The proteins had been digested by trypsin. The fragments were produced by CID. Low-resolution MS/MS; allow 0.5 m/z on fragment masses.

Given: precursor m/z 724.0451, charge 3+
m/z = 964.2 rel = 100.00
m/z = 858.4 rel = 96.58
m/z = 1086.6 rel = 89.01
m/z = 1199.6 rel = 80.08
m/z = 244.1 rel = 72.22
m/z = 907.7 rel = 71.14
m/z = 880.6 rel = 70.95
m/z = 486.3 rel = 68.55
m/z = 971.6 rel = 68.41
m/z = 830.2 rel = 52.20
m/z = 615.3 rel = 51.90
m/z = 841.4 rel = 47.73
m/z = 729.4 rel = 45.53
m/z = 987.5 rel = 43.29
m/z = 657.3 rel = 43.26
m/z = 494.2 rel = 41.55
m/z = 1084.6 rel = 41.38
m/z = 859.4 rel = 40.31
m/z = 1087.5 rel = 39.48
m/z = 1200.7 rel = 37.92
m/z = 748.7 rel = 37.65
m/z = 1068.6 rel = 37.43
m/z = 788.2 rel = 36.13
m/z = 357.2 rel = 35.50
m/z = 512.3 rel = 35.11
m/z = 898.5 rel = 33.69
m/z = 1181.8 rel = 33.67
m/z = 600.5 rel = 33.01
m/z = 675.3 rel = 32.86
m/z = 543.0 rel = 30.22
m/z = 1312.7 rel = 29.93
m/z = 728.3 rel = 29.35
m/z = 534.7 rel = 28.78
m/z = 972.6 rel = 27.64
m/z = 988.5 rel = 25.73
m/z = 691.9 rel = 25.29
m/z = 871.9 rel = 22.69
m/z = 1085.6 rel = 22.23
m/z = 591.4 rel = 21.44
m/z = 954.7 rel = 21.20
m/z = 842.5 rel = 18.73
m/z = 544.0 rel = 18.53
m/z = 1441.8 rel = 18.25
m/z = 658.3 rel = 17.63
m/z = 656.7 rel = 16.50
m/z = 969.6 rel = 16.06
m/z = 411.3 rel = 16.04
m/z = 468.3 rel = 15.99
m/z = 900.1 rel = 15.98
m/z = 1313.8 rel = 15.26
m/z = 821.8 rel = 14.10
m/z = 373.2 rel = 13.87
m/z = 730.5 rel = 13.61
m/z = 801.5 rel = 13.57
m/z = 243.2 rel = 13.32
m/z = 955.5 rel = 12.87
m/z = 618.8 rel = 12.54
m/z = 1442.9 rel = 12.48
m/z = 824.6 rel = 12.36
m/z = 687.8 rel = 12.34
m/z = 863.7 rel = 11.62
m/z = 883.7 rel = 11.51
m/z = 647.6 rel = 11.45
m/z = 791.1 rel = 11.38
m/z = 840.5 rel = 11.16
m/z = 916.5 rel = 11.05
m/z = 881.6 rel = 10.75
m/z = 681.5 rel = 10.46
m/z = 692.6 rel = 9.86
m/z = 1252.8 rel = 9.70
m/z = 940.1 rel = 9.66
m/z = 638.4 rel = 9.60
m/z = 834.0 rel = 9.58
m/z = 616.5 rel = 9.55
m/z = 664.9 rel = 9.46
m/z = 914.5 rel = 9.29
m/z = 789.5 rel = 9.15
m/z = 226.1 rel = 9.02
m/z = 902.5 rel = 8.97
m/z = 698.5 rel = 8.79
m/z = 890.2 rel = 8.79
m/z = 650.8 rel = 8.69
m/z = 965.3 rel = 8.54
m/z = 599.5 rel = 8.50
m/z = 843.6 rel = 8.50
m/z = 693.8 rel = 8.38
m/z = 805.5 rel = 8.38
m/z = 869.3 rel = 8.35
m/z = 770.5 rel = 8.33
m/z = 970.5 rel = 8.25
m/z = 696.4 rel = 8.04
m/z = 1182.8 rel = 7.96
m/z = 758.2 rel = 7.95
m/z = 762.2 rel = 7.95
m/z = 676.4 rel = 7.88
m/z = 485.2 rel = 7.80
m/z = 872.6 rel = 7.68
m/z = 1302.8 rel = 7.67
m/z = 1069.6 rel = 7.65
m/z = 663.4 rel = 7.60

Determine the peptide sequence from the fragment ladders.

Since the precursor at m/z 724.0451 has charge 3+, its neutral mass is 2169.113 Da.

y ions: C-terminus first, starting mass water plus a proton (19.018):
y2 244.1: +225.1 = a gap (could be K/Q + P, in either order)
y3 357.2: +113.1 = L/I
y4 486.3: +129.1 = E
y5 615.3: +129.0 = E
y6 729.4: +114.1 = N
y7 858.4: +129.0 = E
y8 971.6: +113.2 = L/I
y9 1084.6: +113.0 = L/I
Difference between MH+ and the last y ion: 1085.5 = unidentified residues

b series, read from the N-terminus, beginning at a proton (1.007):
b(n) 411.3: +410.3 = unidentified residues
b(n) 512.3: +101.0 = T
b(n) 675.3: +163.0 = Y
b(n) 788.2: +112.9 = L/I
b(n) 916.5: +128.3 = K/Q
b(n) 987.5: +71.0 = A
b(n) 1086.6: +99.1 = V
b(n) 1199.6: +113.0 = L/I
b(n) 1312.7: +113.1 = L/I
b(n) 1441.8: +129.1 = E

Partial sequence: <gap 410.3>TYL(K/Q)AVLLENEEL<gap 225.1>. Any L could be I.

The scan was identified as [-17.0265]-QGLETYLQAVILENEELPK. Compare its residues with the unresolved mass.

410.3: [-17.0265]-QGLE, 410.180 by calculation
225.1: PK, 225.148 by calculation
The whole peptide comes to 2169.121 Da, against 2169.113 measured.

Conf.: firm, 99%
Annotation: 964.2 [b17++] | 858.4 [y7] | 1086.6 [b10] | 1199.6 [b11] | 244.1 [y2] | 907.7 [b16++] | 880.6 [y15++] | 486.3 [y4] | 971.6 [y8] | 830.2 [y14++] | 615.3 [y5] | 729.4 [y6] | 987.5 [b9] | 657.3 [b6-H2O or b12++] | 494.2 [b9++ or b5-H2O] | 1084.6 [y9] | 859.4 [y7 isotope] | 1087.5 [b10 isotope] | 1200.7 [b11 isotope] | 748.7 [y13++] | 788.2 [b7] | 357.2 [y3] | 512.3 [b5] | 600.5 [b11++] | 675.3 [b6] | 543.0 [y9++] | 1312.7 [b12] | 972.6 [y8 isotope] | 988.5 [b9 isotope] | 691.9 [y12++] | 1085.6 [y9 isotope] | 591.4 [b11-H2O++] | 1441.8 [b13] | 411.3 [b4] | 468.3 [y4-H2O] | 1313.8 [b12 isotope] | 730.5 [y6 isotope] | 1442.9 [b13 isotope] | 916.5 [b8] | 834.0 [b15-H2O++] | 676.4 [b6 isotope] | 485.2 [b9-H2O++]